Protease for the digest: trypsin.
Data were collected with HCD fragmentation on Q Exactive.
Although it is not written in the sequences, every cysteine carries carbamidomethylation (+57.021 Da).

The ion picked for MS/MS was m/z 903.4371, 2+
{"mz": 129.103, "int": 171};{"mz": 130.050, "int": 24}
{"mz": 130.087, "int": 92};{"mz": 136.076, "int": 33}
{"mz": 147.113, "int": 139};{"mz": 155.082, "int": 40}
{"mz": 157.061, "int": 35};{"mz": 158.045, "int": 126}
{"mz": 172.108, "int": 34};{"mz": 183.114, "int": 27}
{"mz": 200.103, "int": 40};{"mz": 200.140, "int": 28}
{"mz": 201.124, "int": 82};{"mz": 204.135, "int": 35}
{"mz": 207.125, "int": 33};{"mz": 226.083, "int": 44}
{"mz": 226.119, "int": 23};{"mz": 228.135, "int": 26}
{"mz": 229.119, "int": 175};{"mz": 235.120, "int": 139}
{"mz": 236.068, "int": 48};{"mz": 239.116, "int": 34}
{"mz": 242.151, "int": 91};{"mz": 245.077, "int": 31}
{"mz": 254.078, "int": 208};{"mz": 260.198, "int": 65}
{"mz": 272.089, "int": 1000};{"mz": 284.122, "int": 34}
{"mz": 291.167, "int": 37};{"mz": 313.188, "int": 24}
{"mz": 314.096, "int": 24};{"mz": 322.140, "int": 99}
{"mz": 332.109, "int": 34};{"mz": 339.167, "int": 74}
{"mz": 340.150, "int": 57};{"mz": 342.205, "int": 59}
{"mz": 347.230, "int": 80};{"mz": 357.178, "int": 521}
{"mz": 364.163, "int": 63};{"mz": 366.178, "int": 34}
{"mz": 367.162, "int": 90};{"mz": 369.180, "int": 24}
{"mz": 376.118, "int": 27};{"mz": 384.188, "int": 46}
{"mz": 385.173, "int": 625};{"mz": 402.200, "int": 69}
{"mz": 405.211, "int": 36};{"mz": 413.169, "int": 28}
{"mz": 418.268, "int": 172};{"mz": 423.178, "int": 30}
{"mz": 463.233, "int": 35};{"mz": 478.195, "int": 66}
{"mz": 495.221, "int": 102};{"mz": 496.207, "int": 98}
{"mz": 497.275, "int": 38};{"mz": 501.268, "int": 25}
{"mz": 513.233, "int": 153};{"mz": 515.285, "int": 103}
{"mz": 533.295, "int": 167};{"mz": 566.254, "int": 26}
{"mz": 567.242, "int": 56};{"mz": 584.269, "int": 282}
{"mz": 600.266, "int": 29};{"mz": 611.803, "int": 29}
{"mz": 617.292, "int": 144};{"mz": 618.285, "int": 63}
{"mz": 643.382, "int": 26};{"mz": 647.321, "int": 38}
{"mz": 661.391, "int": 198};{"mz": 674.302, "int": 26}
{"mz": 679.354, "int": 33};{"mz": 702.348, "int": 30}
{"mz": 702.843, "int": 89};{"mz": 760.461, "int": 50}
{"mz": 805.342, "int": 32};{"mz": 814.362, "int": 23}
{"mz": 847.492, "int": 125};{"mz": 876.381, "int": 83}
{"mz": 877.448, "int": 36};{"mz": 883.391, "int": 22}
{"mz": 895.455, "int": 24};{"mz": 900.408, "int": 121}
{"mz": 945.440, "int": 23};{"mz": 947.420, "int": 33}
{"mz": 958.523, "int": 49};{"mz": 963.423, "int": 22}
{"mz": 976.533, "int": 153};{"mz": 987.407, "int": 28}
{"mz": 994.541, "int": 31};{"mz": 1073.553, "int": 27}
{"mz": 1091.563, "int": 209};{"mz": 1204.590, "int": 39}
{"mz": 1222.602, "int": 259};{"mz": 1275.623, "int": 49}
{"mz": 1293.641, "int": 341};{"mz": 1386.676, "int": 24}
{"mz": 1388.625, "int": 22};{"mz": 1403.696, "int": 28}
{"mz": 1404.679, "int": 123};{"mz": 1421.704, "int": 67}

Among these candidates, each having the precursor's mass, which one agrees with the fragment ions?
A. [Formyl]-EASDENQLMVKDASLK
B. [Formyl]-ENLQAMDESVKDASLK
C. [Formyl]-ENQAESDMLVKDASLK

B.

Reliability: very likely
Annotation: 129.103 is y1-H2O; 130.050 is a1; 130.087 is y1-NH3; 147.113 is y1; 158.045 is b1; 172.108 is int(QA-CO); 183.114 is int(SL-H2O); 200.103 is int(QA); 200.140 is int(NL-CO); 201.124 is int(SL); 228.135 is int(NL); 242.151 is int(LQ); 245.077 is int(DE); 254.078 is b2-H2O; 260.198 is y2; 272.089 is b2; 313.188 is int(LQA); 332.109 is int(DES); 347.230 is y3; 357.178 is a3; 367.162 is b3-H2O; 376.118 is int(MDE); 385.173 is b3; 402.200 is int(KDAS); 418.268 is y4; 495.221 is b4-H2O; 496.207 is b4-NH3; 513.233 is b4; 515.285 is y5-H2O; 533.295 is y5; 566.254 is b5-H2O; 567.242 is b5-NH3; 584.269 is b5; 611.803 is y11 2+; 643.382 is y6-H2O; 647.321 is y12 2+; 661.391 is y6; 702.348 is y13-H2O 2+; 702.843 is y13-NH3 2+; 760.461 is y7; 847.492 is y8; 958.523 is y9-H2O; 976.533 is y9; 1073.553 is y10-H2O; 1091.563 is y10; 1204.590 is y11-H2O; 1222.602 is y11; 1275.623 is y12-H2O; 1293.641 is y12; 1403.696 is y13-H2O; 1404.679 is y13-NH3; 1421.704 is y13